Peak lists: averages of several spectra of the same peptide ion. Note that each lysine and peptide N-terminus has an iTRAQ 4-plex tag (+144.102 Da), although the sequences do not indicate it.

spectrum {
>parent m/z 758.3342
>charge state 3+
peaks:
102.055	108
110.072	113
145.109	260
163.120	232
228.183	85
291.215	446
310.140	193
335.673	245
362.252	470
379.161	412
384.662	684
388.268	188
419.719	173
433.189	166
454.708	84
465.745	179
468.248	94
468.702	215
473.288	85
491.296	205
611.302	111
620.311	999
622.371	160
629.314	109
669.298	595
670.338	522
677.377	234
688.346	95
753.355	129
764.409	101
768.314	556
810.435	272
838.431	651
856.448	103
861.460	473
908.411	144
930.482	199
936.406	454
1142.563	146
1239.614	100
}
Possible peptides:
#1 QRS(+79.97)GDPAPPDS(+79.97)PSWEAK 99%
Modifications: phosphorylation on S3 and phosphorylation on S11
Calculated mass: 2271.9806 Da
Bonds covered: 9 of 16
Source protein: Splicing factor, arginine/serine-rich 19 (Scaf1, Q5U4C3)
Taxon: Mus musculus
Order not shown by the fragments: Q1-D5, P8-S11
Ion assignments: 102.055 (imm. E), 145.109 (intact tag), 291.215 (y1), 310.140 (internal-PPD), 335.673 (b5-H3PO4(2+)), 362.252 (y2), 384.662 (b5(2+)), 419.719 (b7-H3PO4(2+)), 433.189 (b6(2+)), 465.745 (y7-H3PO4(2+)), 468.248 (b8-H3PO4(2+)), 468.702 (b7(2+)), 473.288 (y3-H2O), 491.296 (y3), 620.311 (y10-H3PO4(2+)), 669.298 (y10(2+)), 670.338 (b5-H3PO4), 677.377 (y4), 764.409 (y5), 768.314 (b5), 838.431 (b7-H3PO4), 861.460 (y6), 908.411 (a7), 930.482 (y7-H3PO4), 936.406 (b7), 1142.563 (y9-H3PO4), 1239.614 (y10-H3PO4)

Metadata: The sample is from Mus musculus. Fragmentation = HCD.